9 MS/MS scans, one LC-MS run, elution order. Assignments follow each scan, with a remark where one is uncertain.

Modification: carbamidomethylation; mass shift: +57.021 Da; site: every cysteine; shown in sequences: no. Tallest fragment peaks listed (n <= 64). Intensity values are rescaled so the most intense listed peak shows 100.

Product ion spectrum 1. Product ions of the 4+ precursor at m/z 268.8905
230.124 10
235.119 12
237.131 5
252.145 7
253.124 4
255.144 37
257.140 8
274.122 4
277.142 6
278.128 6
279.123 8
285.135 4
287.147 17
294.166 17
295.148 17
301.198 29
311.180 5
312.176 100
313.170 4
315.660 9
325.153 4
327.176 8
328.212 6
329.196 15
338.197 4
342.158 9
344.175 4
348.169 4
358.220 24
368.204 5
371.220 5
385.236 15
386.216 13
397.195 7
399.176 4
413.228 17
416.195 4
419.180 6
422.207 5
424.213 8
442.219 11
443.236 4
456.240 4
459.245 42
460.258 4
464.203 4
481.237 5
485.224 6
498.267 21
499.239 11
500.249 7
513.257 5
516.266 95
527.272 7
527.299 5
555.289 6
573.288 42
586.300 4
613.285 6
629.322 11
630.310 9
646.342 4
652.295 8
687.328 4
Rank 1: KTEVDTSHR, 0.70; alternatively anything else, 0.30
Peak assignments: 287.147 b5^2+, 294.166 y2-H2O, 295.148 y2-NH3, 312.176 y2, 422.207 y7^2+, 464.203 y8-NH3^2+, 500.249 y4, 573.288 b5

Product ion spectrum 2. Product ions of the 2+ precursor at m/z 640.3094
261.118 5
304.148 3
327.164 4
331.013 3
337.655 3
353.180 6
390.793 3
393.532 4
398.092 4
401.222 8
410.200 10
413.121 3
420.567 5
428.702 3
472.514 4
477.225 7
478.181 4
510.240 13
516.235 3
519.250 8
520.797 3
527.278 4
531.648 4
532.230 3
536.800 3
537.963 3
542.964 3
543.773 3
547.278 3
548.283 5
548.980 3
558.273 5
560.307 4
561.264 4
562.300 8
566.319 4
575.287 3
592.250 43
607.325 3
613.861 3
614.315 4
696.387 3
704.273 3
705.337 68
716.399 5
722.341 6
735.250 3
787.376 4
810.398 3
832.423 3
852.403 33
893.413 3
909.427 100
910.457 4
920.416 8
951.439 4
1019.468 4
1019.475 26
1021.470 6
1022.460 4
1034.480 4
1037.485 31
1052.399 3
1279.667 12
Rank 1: EIQGFLDCAAR, 0.99
Precursor error: +1.2 ppm
Intensity explained: 61%
Order not fixed by the main ion series: E1-I2, C8-R11
Peak assignments: 353.180 b3-H2O, 410.200 b4-H2O, 477.225 y4, 510.240 y9-H2O^2+, 519.250 y9^2+, 575.287 b5, 592.250 y5, 705.337 y6, 852.403 y7, 909.427 y8, 1019.475 y9-H2O, 1037.485 y9

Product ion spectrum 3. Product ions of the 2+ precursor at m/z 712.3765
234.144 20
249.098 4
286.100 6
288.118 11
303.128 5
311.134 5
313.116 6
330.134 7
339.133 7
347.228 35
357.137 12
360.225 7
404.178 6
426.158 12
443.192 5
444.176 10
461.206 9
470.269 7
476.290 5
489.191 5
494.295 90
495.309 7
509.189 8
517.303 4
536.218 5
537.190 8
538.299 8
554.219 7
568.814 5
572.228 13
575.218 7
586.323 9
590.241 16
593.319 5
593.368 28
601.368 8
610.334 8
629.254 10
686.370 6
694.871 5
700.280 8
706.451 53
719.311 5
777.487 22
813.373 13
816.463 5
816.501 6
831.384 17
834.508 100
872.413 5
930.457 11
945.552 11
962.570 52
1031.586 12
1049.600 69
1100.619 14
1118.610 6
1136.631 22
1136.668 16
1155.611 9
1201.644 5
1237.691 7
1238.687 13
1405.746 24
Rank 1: ADTSSQGALVFLSK, 0.99
Precursor error: +2.1 ppm
Intensity explained: 73%
Order not fixed by the main ion series: A1-D2, S13-K14
Peak assignments: 234.144 y2, 288.118 b3, 303.128 internal SSQ, 347.228 y3, 357.137 b4-H2O, 360.225 internal LVF, 404.178 internal TSSQ, 444.176 b5-H2O, 476.290 y4-H2O, 494.295 y4, 568.814 y11^2+, 572.228 b6-H2O, 590.241 b6, 593.368 y5, 610.334 y12-H2O^2+, 629.254 b7-H2O, 700.280 b8-H2O, 706.451 y6, 777.487 y7, 813.373 b9-H2O, 816.501 y8-H2O, 831.384 b9, 834.508 y8, 930.457 b10, 945.552 y9-NH3, 962.570 y9, 1031.586 y10-H2O, 1049.600 y10, 1118.610 y11-H2O, 1136.631 y11, 1237.691 y12

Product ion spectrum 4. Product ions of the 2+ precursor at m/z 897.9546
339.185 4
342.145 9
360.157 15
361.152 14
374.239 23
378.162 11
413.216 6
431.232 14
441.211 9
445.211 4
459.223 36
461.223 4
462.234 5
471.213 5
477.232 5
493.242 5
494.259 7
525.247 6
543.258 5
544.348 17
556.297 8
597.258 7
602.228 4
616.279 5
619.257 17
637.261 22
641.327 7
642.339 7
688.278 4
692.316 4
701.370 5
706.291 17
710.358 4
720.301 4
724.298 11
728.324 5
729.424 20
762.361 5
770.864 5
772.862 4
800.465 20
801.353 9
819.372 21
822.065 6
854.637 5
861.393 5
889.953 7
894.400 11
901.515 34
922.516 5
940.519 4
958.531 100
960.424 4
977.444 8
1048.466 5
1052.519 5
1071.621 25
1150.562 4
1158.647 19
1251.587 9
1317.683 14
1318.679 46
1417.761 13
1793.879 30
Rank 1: EFTVCSIGTANAVAGAVK, 0.99
Precursor error: -2.0 ppm
Intensity explained: 67%
Order not fixed by the main ion series: E1-T3, N11-A12, V13-A14, G15-K18
Peak assignments: 360.157 b3-H2O, 361.152 internal TVC, 374.239 y4, 378.162 b3, 459.223 b4-H2O, 477.232 b4, 544.348 y6, 619.257 b5-H2O, 637.261 b5, 706.291 b6-H2O, 724.298 b6, 729.424 y8, 800.465 y9, 819.372 b7-H2O, 894.400 b8, 901.515 y10, 940.519 y11-H2O, 958.531 y11, 977.444 b9-H2O, 1048.466 b10-H2O, 1071.621 y12, 1158.647 y13, 1251.587 b12, 1318.679 y14, 1417.761 y15

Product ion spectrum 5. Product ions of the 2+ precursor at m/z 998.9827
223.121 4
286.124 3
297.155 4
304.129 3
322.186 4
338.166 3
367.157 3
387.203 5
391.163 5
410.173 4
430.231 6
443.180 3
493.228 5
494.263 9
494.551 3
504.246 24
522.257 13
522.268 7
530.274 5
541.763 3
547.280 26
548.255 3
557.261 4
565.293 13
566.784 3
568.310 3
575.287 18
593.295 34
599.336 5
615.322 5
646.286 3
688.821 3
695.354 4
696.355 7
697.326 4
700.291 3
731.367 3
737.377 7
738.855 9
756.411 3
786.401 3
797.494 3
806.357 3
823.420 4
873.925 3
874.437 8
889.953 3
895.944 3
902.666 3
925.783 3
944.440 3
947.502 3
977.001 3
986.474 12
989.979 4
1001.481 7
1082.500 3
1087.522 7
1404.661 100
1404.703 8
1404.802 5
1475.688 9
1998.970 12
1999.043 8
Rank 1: SYTGLAPGYTYQFPEFR, 0.99
Precursor error: +7.1 ppm
Intensity explained: 52%
Order not fixed by the main ion series: S1-Y2, T3-L5, P7-Y9, F13-E15, F16-R17
Peak assignments: 322.186 y2, 391.163 b4-H2O, 494.263 a5, 504.246 b5-H2O, 522.257 b5, 530.274 y4-H2O, 575.287 b6-H2O, 593.295 b6, 695.354 y5, 823.420 y6, 873.925 y15^2+, 986.474 y7, 989.979 p-H2O^2+, 1087.522 y8, 1404.661 y11, 1475.688 y12

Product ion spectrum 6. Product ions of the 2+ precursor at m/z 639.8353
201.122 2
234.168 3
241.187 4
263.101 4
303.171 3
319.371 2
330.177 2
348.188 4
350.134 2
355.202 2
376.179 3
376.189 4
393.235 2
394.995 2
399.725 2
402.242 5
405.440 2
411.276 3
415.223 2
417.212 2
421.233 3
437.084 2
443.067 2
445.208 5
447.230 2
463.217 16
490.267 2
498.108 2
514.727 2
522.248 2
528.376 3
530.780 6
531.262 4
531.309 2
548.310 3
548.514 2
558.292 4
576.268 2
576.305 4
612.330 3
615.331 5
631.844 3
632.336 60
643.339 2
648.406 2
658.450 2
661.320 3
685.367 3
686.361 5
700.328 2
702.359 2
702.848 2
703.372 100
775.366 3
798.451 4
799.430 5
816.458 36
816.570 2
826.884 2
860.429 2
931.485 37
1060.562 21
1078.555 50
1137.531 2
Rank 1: EVSFLALDEQK, 0.90
Precursor error: +4.5 ppm
Intensity explained: 50%
Order not fixed by the main ion series: E1-F4, L7-K11
Peak assignments: 201.122 a2, 399.725 y7-H2O^2+, 445.208 b4-H2O, 463.217 b4, 558.292 b5-H2O, 576.305 b5, 632.336 y5, 685.367 y6-H2O, 703.372 y6, 798.451 y7-H2O, 799.430 y7-NH3, 816.458 y7

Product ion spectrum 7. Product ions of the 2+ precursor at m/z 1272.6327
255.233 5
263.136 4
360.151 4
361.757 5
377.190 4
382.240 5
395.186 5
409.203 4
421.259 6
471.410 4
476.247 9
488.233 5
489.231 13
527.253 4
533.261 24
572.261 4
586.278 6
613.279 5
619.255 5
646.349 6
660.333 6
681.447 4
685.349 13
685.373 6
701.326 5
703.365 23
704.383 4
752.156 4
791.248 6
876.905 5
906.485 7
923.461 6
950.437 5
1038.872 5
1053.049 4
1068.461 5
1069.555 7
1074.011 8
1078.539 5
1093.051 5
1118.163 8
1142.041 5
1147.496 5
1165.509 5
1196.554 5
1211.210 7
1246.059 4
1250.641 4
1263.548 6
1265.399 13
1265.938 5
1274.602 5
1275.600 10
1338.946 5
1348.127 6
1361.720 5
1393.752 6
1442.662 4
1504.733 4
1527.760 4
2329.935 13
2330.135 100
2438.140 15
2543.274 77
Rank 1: TIPEYVPAFANTGGGYLFIGVDDK, 0.90
Precursor error: -3.0 ppm
Intensity explained: 34%
Order not fixed by the main ion series: T1-I2, P3-V6, P7-G15, L17-F18, G20-K24
Peak assignments: 489.231 internal PEYV, 533.261 y5, 586.278 b5-H2O, 646.349 y6, 685.349 b6-H2O, 703.365 b6, 906.485 y8, 1069.555 y9, 2330.135 y22

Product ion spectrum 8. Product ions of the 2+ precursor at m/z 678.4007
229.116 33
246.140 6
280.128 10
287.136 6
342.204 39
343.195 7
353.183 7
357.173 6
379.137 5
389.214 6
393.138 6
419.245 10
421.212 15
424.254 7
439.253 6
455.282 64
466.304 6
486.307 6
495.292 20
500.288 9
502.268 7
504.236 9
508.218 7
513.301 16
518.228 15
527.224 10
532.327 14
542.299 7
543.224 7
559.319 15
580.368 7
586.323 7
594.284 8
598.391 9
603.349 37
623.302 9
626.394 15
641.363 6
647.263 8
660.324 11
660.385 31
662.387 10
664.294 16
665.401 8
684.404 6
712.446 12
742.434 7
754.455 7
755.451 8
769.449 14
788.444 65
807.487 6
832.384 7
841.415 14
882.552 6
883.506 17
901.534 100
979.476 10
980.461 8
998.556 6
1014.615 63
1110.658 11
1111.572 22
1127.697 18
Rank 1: DLLILQQLLMR, 0.90
Precursor error: -10.2 ppm
Intensity explained: 46%
Order not fixed by the main ion series: D1-L2, L9-R11
Peak assignments: 229.116 b2, 342.204 b3, 419.245 y3, 455.282 b4, 532.327 y4, 660.385 y5, 788.444 y6, 901.534 y7, 1014.615 y8, 1110.658 y9-NH3, 1127.697 y9

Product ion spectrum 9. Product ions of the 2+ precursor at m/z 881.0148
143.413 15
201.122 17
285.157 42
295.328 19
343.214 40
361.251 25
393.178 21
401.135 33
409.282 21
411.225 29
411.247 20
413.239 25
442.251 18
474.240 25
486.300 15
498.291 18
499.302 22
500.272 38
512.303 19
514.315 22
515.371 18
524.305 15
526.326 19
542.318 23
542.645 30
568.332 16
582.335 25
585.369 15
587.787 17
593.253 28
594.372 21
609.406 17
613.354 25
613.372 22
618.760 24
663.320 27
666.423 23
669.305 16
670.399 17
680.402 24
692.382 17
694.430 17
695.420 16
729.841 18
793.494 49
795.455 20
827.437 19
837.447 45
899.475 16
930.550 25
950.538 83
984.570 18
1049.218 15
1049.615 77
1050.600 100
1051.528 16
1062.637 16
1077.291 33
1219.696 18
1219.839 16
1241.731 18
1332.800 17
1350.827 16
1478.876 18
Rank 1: TVLDLAVVLFETATLR, 0.90
Precursor error: +3.8 ppm
Intensity explained: 26%
Order not fixed by the main ion series: T1-V2, L3-D4, F10-R16
Peak assignments: 201.122 b2, 411.225 b4-H2O, 413.239 internal LDLA, 524.305 b5-H2O, 542.318 b5, 613.354 b6, 793.494 b8-H2O, 837.447 y7, 950.538 y8, 1049.615 y9, 1219.696 y11, 1332.800 y12

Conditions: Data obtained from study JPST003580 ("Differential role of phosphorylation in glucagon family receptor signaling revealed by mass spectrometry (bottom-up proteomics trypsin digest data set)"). The sample was prepared from Homo sapiens. The sample: strain: FreeStyle 293-F; material: cells; treatment: biotinylated GCGR antagonist; dose: 1 µM; time: 10 min. The protease here was trypsin.